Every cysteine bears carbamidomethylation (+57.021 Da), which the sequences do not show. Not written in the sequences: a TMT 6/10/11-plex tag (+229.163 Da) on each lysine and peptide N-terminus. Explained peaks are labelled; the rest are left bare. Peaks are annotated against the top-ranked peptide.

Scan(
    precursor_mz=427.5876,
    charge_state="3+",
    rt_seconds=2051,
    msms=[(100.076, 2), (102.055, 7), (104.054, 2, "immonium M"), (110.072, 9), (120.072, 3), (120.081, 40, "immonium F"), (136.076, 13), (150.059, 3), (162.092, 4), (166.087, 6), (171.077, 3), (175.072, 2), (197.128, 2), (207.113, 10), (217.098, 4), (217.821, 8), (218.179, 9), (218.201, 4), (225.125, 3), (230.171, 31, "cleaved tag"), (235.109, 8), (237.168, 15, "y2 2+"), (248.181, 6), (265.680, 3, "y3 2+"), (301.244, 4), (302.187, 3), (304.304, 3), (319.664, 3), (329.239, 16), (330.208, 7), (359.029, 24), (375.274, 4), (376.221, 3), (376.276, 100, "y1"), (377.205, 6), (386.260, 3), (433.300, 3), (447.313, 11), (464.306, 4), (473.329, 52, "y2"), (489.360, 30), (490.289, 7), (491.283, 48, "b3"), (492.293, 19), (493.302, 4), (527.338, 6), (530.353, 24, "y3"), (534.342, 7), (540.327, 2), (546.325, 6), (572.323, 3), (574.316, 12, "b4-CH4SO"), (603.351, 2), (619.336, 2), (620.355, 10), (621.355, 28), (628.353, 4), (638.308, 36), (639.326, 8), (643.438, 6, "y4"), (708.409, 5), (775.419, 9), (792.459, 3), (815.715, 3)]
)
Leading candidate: GFGM(+15.99)IGPK
Certainty: probable, 95%
Not ruled out: -
Chemical formula: C53[13C]8H99N11[15N]2O14S
Calculated mass: 1279.7364 Da
Error: +3.5 ppm
Intensity explained: 46%
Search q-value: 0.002
Protein: Transmembrane protein 214 (Tmem214, A1L1L2)
Protein's organism: Rattus norvegicus
Measured neutral mass: 1279.741 Da
Residues whose order the peaks leave open: G1-G3

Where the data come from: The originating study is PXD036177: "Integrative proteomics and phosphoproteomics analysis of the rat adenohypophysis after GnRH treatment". This one is from Rattus norvegicus. Sample details: material: adenohypophysis; multiplexed conditions: negative control and GnRH (gonadorelin) treated. Proteolysis: trypsin. Fragmentation was carried out by HCD, with Q Exactive HF as the instrument.